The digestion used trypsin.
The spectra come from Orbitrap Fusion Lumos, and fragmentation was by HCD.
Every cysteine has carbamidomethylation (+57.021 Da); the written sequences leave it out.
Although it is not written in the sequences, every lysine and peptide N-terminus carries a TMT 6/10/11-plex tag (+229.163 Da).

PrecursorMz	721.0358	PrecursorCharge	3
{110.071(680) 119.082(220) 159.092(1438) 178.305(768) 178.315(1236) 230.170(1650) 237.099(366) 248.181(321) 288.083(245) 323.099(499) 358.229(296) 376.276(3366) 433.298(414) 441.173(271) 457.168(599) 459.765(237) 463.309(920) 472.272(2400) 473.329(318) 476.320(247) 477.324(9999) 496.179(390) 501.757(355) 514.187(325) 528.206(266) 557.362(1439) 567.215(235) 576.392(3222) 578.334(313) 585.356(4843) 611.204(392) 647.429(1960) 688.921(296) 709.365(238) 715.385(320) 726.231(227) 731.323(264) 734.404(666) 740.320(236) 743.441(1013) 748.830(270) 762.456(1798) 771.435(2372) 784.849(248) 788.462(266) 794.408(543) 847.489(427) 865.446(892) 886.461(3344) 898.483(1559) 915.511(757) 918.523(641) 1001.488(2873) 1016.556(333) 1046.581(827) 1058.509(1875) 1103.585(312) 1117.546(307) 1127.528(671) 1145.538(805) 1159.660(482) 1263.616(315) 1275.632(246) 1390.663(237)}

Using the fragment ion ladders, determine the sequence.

A precursor at m/z 721.0358 with charge 3+ means a neutral mass of 2160.086 Da.

The y ions, taken from the C-terminus, build up from water plus a proton (19.018):
y1 376.276: +357.258 = K(+229.16)
y2 477.324: +101.048 = T
y3 576.392: +99.068 = V
y4 647.429: +71.037 = A
y5 762.456: +115.027 = D
y6 915.511: +153.055 = H(+15.99)
y7 1016.556: +101.045 = T
y8 1103.585: +87.029 = S
y10 1275.632: +172.047 = a gap that could be D + G
y11 1390.663: +115.031 = D
The gap from the last y ion to the whole peptide (MH+) is 770.43, which corresponds to an unresolved gap

b series, read from the N-terminus, starting from a proton (1.007):
b(n) 358.229: +357.222 = a gap that could be Q, or A + G, after taking off the terminal +229.16
b(n) 472.272: +114.043 = N
b(n) 585.356: +113.084 = L/I
b(n) 771.435: +186.079 = W
b(n) 886.461: +115.026 = D
b(n) 1001.488: +115.027 = D
b(n) 1058.509: +57.021 = G
b(n) 1145.538: +87.029 = S

So far the sequence reads <gap 357.222>NLWDDGSTH[+15.9949]DAVTK, with masses in place of the unread parts. Any L could be I.

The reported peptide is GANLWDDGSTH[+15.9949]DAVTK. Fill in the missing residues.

- [+229.1629]-GA: calculated 357.222, observed 357.222
The peptide's calculated mass is 2160.085 Da.

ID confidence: 90%
Annotated peaks: 110.071 = imm H, 159.092 = imm W, 230.170 = tag ion, 288.083 = DDG internal, 358.229 = b2, 376.276 = y1, 441.173 = TH[+15.9949]DA internal, 457.168 = STH[+15.9949]D internal, 472.272 = b3, 477.324 = y2, 557.362 = a4, 576.392 = y3, 585.356 = b4, 647.429 = y4, 743.441 = a5, 748.830 = b12-H2O²⁺, 762.456 = y5, 771.435 = b5, 784.849 = b13-NH3²⁺, 886.461 = b6, 898.483 = y6-NH3, 915.511 = y6, 1001.488 = b7, 1016.556 = y7, 1058.509 = b8, 1103.585 = y8, 1117.546 = a9, 1127.528 = b9-H2O, 1145.538 = b9, 1275.632 = y10, 1390.663 = y11